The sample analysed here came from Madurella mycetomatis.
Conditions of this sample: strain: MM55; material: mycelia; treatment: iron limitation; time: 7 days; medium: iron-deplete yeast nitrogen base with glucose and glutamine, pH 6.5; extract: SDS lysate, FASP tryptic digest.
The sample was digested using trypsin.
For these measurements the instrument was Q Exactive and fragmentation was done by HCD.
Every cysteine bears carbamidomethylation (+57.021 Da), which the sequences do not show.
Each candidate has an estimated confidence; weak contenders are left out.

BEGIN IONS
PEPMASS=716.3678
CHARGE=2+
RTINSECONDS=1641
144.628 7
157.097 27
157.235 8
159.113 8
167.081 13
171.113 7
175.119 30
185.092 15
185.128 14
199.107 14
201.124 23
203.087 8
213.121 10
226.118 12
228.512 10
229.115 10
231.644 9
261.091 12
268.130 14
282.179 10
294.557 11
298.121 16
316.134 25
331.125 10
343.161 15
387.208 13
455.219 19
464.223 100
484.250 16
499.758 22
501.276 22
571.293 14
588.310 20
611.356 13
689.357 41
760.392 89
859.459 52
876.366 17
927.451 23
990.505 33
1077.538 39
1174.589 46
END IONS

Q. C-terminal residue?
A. R = arginine.

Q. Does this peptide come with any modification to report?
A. No modifications to list.

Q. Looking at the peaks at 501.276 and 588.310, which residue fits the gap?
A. The residue mass of serine (S) is 87.032, which matches the gap of 87.034.

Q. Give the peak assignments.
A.
| m/z | ion |
|---|---|
| 175.119 | y1 +R |
| 501.276 | y4 +PQT |
| 588.310 | y5 +S |
| 689.357 | y6 +T |
| 760.392 | y7 +A |
| 859.459 | y8 +V |
| 990.505 | y9 +M |
| 1077.538 | y10 +S |
| 1174.589 | y11 +P |
| 157.097 | b2 +GV |
| 484.250 | y4-NH3 |
| 167.081 | internal-PS-H2O |
| 171.113 | internal-VA |
| 185.092 | internal-PS |
| 199.107 | internal-TP |
| 201.124 | internal-VT |
| 226.118 | internal-PQ |
| 298.121 | internal-PSM-H2O |
| 316.134 | internal-PSM |

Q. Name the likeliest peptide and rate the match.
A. {"GVTPSMVATSPQTR": 0.99}

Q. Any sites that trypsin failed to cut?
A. No, none.